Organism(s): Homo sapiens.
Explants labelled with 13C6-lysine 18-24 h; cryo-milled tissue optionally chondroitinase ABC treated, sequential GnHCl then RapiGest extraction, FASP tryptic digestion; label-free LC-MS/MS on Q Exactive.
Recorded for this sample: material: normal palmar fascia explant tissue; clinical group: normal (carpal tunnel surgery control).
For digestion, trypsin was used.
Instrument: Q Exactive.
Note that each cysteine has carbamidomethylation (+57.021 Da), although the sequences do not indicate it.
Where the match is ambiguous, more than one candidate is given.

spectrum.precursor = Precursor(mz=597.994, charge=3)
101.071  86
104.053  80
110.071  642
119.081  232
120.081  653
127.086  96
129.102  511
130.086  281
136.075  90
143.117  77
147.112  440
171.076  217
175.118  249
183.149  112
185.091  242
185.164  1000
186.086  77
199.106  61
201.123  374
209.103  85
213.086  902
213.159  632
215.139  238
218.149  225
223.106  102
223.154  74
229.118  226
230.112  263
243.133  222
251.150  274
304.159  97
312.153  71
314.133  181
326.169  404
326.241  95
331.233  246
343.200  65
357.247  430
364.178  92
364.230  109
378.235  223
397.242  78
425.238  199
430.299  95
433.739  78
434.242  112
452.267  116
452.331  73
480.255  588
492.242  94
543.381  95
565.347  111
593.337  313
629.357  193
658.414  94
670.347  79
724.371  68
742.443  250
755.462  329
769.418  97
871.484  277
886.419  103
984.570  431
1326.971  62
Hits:
* TQIHIMPDTPDIVLAK 99%
Formula: C80H134N20O24S | Monoisotopic mass: 1790.9601 Da | Bonds covered: 12 of 15 | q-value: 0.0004 | Species: Homo sapiens | Precursor neutral mass: 1790.960 Da
Identified fragments: y1 147.112, y2 218.149, y3 331.233, y4 430.299, y5 543.381, y6 658.414, y7 755.462, y7++ 378.235, b2 230.112, b3 343.200, b4 480.255, b5 593.337, b6 724.371, y1-H2O 129.102, y1-NH3 130.086, y2-NH3 201.123, b2-NH3 213.086, b3-NH3 326.169, internal PDT 314.133, internal IVL 326.241, internal IHI 364.230, internal PDIV 425.238, imm Q 101.071, imm M 104.053, imm H 110.071